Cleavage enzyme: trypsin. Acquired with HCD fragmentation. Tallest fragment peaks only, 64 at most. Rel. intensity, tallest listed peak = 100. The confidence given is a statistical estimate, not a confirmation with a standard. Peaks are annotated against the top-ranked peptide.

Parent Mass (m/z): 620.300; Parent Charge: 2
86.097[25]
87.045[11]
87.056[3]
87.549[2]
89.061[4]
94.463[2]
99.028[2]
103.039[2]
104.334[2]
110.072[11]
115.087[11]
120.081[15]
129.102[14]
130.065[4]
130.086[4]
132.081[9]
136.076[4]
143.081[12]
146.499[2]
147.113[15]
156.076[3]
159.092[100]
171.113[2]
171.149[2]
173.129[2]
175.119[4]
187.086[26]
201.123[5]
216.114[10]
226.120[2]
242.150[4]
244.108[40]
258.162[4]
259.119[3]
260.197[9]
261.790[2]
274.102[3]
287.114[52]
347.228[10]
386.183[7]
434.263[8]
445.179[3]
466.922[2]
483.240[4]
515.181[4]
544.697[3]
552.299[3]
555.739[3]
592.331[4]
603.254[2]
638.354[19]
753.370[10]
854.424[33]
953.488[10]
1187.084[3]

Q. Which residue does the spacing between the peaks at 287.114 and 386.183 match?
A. Gap: 99.069 | Match: valine (V) | Residue mass: 99.068

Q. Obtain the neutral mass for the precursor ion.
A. 1238.585 Da [(m/z − 1.00728) × 2].

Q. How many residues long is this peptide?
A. Number of residues: 11.

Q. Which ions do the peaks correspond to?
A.
mz,ion
147.113,y1
260.197,y2
347.228,y3
434.263,y4
638.354,y6
753.370,y7
854.424,y8
953.488,y9
287.114,b2
386.183,b3
129.102,y1-H2O
130.086,y1-NH3
259.119,a2
173.129,internal-VT-CO
201.123,internal-VT
274.102,internal-TDG
86.097,imm. L/I
120.081,imm. F
159.092,imm. W

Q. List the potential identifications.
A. [Carbamyl]-GWVTDGFSSLK - 0.90

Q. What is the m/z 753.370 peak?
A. m/z 753.370: y7, the last 7 residues (DGFSSLK), charge 1+.